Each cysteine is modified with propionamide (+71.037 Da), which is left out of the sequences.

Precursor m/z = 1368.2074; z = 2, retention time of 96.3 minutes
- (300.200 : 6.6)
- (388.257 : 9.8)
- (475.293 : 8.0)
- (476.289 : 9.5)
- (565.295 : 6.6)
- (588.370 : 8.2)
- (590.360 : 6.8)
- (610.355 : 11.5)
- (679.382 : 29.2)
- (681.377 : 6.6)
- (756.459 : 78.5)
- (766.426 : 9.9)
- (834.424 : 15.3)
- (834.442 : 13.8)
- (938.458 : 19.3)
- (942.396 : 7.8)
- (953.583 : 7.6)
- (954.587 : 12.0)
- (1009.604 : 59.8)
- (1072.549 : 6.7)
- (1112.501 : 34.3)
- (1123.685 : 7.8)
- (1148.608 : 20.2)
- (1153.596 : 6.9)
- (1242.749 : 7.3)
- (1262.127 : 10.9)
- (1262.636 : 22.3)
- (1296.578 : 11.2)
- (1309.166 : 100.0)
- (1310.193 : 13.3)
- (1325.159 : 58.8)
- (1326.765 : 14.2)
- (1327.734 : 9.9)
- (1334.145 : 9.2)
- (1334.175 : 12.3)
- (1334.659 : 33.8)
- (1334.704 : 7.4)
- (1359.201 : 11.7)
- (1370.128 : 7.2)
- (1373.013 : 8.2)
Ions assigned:
388.257 → y4
475.293 → y5
588.370 → y6
756.459 → y8
1009.604 → y11
590.360 → y13^2+
1326.765 → y14
1262.127 → y25^2+
679.382 → b6
766.426 → b7
1112.501 → b10
1296.578 → b12
1359.201 → p-H2O^2+
1262.636 → y25^2+ isotope
Leading candidate: IVGYFVSGCDPSIM[Oxidation]GIGPVPAISGALK (90%)
Modified residues: oxidation on M14; Calculated monoisotopic mass: 2734.4074 Da; Explained intensity: 42%; Bonds covered: 12 of 26; Protein: 3-ketoacyl-CoA thiolase, mitochondrial (ACAA2, P42765); Location: 279-305; Precursor neutral mass: 2734.400 Da

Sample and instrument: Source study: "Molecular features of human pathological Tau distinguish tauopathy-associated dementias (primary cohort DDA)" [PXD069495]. The sample analysed here came from Homo sapiens. Sample conditions: material: cerebral cortex; clinical group: chronic traumatic encephalopathy; extract: sarkosyl-insoluble fraction. The sample was digested using trypsin. What were the spectra measured on? timsTOF Pro.